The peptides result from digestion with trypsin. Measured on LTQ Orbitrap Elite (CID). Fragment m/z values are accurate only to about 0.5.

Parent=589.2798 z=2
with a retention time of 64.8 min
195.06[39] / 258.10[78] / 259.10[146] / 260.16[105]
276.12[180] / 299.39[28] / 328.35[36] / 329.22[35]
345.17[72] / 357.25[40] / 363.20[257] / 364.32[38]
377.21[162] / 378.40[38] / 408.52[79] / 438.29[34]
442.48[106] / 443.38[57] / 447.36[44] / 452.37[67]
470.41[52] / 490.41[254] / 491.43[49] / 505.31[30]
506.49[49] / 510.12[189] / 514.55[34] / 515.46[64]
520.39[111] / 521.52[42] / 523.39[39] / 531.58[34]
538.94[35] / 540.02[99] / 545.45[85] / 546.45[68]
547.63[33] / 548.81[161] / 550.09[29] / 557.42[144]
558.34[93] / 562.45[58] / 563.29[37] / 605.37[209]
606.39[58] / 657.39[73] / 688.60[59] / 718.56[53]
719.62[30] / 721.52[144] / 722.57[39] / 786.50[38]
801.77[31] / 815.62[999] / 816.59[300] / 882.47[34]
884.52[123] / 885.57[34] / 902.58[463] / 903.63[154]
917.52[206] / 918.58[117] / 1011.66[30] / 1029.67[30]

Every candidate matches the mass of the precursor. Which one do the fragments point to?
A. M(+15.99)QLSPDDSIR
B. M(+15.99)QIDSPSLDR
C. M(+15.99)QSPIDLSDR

M(+15.99)QSPIDLSDR, listed as C.

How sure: almost certain, 99%
Fragment annotation: b2-H2O at 258.10 | b2-NH3 at 259.10 | b2 at 276.12 | b3-H2O at 345.17 | b3 at 363.20 | b3 M+1 at 364.32 | y3 at 377.21 | y3 M+1 at 378.40 | y4 at 490.41 | y4 M+1 at 491.43 | y5 at 605.37 | y5 M+1 at 606.39 | y6 at 718.56 | y6 M+1 at 719.62 | y7 at 815.62 | y7 M+1 at 816.59 | y8-H2O at 884.52 | y8 at 902.58 | y8 M+1 at 903.63